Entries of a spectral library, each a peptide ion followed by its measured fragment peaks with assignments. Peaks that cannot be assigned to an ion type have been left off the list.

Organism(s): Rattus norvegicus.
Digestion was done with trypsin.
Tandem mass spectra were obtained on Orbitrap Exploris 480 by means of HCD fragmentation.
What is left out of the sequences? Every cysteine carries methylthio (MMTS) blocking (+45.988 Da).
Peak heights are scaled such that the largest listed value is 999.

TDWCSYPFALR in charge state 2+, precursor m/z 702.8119
120.081/361 <imm. F>
136.076/119 <imm. Y>
159.092/999 <imm. W>
175.119/245 <y1>
189.088/82 <a2>
217.082/159 <b2>
403.161/110 <b3>
603.362/688 <y5>
766.425/263 <y6>
853.456/601 <y7>
1002.453/677 <y8>
1188.529/172 <y9>
Confidence in the match: secure

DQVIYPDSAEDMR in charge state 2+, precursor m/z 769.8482
136.075/132 <imm. Y>
175.119/87 <y1>
185.163/42 <int. VI-CO>
213.160/59 <int. VI>
216.096/39 <a2>
226.082/150 <b2-H2O>
227.065/78 <b2-NH3>
244.093/999 <b2>
306.159/209 <y2>
326.134/33 <b3-NH3>
343.161/828 <b3>
456.246/186 <b4>
460.691/51 <y8++>
542.223/51 <y9++>
708.298/169 <y6>
823.320/50 <y7>
920.374/945 <y8>
1083.442/785 <y9>
1196.526/427 <y10>
1295.589/140 <y11>
Confidence in the match: secure

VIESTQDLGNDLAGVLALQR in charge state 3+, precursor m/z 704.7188
143.118/48 <int. LG-CO>
171.112/38 <int. LG>
172.072/32 <int. GN>
175.119/126 <y1>
185.165/329 <a2>
201.124/65 <int. DL-CO>
213.160/283 <b2>
228.134/43 <int. AGV>
229.118/50 <int. DL>
230.077/37 <int. ND>
230.114/34 <int. TQ>
242.150/35 <int. LQ>
286.150/31 <y2-NH3>
287.098/124 <int. GND>
303.178/103 <y2>
341.217/30 <int. LAGV>
342.202/68 <b3>
400.182/56 <int. DLGN>
416.262/182 <y3>
429.234/38 <b4>
432.176/33 <int. STQD>
487.299/451 <y4>
512.275/48 <b5-H2O>
530.279/30 <b5>
600.383/756 <y5>
658.343/75 <b6>
699.457/112 <y6>
756.473/999 <y7>
773.369/186 <b7>
827.510/802 <y8>
868.438/59 <b8-H2O>
886.452/133 <b8>
940.602/72 <y9>
1154.539/46 <b11-H2O>
1155.518/50 <b11-NH3>
1172.545/343 <b11>
1226.691/62 <y12>
1413.689/55 <b14>
Confidence in the match: secure

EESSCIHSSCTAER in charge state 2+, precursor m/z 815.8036
110.071/142 <imm. H>
175.119/167 <y1>
231.098/88 <a2>
241.082/73 <b2-H2O>
259.092/118 <b2>
306.058/27 <int. SSC-H2O>
324.068/33 <int. SSC>
328.114/75 <b3-H2O>
346.123/38 <b3>
375.198/30 <y3>
415.146/86 <b4-H2O>
433.155/26 <b4>
459.683/53 <y8-H2O++>
468.686/270 <y8++>
476.245/40 <y4>
525.228/56 <y9++>
564.143/103 <b5-H2O>
582.154/74 <b5>
599.726/91 <y10++>
625.242/78 <y5>
643.240/114 <y11++>
667.242/35 <a6>
677.220/27 <b6-H2O>
677.753/53 <y12-H2O++>
678.244/32 <y12-NH3++>
686.759/308 <y12++>
695.238/43 <b6>
712.275/262 <y6>
742.270/31 <y13-H2O++>
751.279/95 <y13++>
781.292/26 <y7-H2O>
799.306/797 <y7>
804.300/69 <a7>
806.794/800 <precursor-H2O++>
832.294/152 <b7>
901.315/45 <b8-H2O>
918.351/43 <y8-H2O>
919.332/96 <b8>
936.365/999 <y8>
1049.449/206 <y9>
1198.448/136 <y10>
1285.478/88 <y11>
1372.513/131 <y12>
1456.492/38 <b13>
Confidence in the match: secure

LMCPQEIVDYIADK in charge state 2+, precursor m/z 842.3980
129.102/121 <y1-H2O>
130.086/62 <y1-NH3>
136.076/154 <imm. Y>
147.113/162 <y1>
187.108/66 <int. VD-CO>
198.124/71 <int. PQ-CO>
215.103/89 <int. VD>
217.137/695 <a2>
226.119/267 <int. PQ>
245.132/656 <b2>
262.139/133 <y2>
333.176/207 <y3>
355.162/158 <int. PQE>
375.117/63 <int. CPQ>
394.129/71 <b3>
446.263/86 <y4>
468.246/109 <int. PQEI>
504.157/110 <int. CPQE>
588.299/123 <y10-H2O++>
609.324/237 <y5>
637.320/160 <y11-NH3++>
645.832/999 <y11++>
682.340/84 <int. PQEIVD>
724.349/209 <y6>
823.419/401 <y7>
919.481/90 <y8-NH3>
936.503/343 <y8>
1047.540/55 <y9-H2O>
1065.547/444 <y9>
1176.579/77 <y10-NH3>
1193.604/161 <y10>
1290.656/630 <y11>
1439.651/318 <y12>
Confidence in the match: secure